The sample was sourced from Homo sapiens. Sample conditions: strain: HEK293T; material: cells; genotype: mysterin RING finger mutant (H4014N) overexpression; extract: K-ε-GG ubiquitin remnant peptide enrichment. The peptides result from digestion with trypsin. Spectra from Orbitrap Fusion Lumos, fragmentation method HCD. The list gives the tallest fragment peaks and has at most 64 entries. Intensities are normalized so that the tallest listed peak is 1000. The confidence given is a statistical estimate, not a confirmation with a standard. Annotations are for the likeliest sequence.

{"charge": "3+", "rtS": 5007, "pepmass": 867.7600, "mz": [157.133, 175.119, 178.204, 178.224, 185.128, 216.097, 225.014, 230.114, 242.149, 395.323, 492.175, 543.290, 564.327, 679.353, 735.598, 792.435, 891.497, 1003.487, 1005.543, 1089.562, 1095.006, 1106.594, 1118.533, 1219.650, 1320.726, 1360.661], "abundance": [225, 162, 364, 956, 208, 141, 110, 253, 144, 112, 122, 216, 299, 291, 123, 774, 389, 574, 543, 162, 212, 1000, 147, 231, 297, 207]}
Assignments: 175.119 = y1, 564.327 = y3, 679.353 = y4, 792.435 = y5, 891.497 = y6, 1005.543 = y7, 1106.594 = y8, 1320.726 = y10, 185.128 = b2, 1089.562 = y8-NH3, 157.133 = a2, 216.097 = internal TN, 230.114 = internal TQ
Sequences that fit:
- ALTQAC(+57.02)GYSEAETLTNVLDFK(+114.04)R (90%)
Modifications: carbamidomethylation on C6 and a diglycine remnant of ubiquitin on K21 | Molecular formula: C111H177N31O39S | Calculated monoisotopic mass: 2600.2541 Da | Backbone bonds with an ion: 9 of 21 | Protein match: Disco-interacting protein 2 homolog A (DIP2A, Q14689) | Residues whose order the peaks leave open: A1-L2, T3-E12, T13-L14, F20-K21